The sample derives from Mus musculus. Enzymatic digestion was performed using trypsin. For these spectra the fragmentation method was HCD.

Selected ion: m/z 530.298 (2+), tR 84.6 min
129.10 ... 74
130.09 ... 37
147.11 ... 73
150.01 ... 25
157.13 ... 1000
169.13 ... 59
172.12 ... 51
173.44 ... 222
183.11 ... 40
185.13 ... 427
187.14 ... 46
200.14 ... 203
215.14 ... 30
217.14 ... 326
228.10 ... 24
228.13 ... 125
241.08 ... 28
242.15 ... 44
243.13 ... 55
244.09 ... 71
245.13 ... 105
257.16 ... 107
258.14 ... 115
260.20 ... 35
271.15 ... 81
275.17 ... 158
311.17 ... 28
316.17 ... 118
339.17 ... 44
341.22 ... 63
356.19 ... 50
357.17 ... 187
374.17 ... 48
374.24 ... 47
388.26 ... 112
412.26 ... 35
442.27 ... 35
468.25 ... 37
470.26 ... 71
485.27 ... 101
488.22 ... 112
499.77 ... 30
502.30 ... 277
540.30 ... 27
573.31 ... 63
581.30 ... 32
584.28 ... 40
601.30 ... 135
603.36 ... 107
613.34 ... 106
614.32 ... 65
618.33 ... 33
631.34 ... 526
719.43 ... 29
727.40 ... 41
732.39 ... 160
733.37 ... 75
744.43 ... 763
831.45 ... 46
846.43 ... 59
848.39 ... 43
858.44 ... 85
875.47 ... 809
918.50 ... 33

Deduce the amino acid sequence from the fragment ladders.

Neutral mass 1058.581 Da (precursor m/z 530.298, 2+).

Start at 19.018 (water plus a proton) and follow the y series from the C-terminus:
y1 147.11: +128.09 = K
y2 275.17: +128.06 = Q
y3 388.26: +113.09 = L/I
y4 502.30: +114.04 = N
y5 631.34: +129.04 = E
y6 744.43: +113.09 = L/I
y7 875.47: +131.04 = M
From the last y ion to the intact peptide (MH+): 184.12 = tentatively A + L/I, order unknown

b ions, from the N-terminus, starting at a proton (1.007):
b2 185.13: +184.12 = tentatively A + L/I, order unknown
b3 316.17: +131.04 = M

Sequence with mass gaps: [184.12]MLENLQK. Each L may be isoleucine.

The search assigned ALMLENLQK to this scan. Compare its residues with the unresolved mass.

184.12 Da is AL, whose residues add up to 184.121.
The whole peptide comes to 1058.579 Da, against 1058.581 measured.

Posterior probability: 99%
Peak annotations: 129.10 -> y1-H2O, 130.09 -> y1-NH3, 147.11 -> y1, 157.13 -> a2, 185.13 -> b2, 200.14 -> NL-CO internal, 215.14 -> LE-CO internal, 217.14 -> LM-CO internal, 228.13 -> NL internal, 242.15 -> LQ internal, 243.13 -> LE internal, 244.09 -> EN internal, 245.13 -> LM internal, 257.16 -> y2-H2O, 258.14 -> y2-NH3, 275.17 -> y2, 316.17 -> b3, 339.17 -> LEN-H2O internal, 356.19 -> NLQ internal, 357.17 -> LEN internal, 374.17 -> MLE internal, 388.26 -> y3, 470.26 -> LENL internal, 485.27 -> y4-NH3, 488.22 -> MLEN internal, 502.30 -> y4, 613.34 -> y5-H2O, 614.32 -> y5-NH3, 631.34 -> y5, 727.40 -> y6-NH3, 744.43 -> y6, 858.44 -> y7-NH3, 875.47 -> y7